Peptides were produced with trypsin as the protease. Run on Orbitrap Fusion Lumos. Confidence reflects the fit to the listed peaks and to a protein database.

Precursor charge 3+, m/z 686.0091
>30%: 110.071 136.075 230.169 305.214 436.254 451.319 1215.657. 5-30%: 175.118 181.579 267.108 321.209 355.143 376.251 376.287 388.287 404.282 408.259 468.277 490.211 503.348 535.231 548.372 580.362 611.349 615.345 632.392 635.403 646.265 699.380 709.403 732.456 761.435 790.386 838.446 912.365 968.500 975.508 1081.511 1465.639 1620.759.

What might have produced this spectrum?
1) (+304.21)-MPPC(+57.02)YQHEEEK(+304.21)	confident

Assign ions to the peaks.
436.254 = b1, 305.214 = whole tag, 110.071 = imm(H), 451.319 = y1, 136.075 = imm(Y), 646.265 = PPC(+57.02)YQ internal, 408.259 = a1, 1620.759 = y10, 709.403 = y3, 838.446 = y4, 355.143 = PPC(+57.02) internal, 975.508 = y5, 790.386 = b4, 1081.511 = b6, 580.362 = y2

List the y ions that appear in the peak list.
y1, y2, y3, y4, y5 and y10.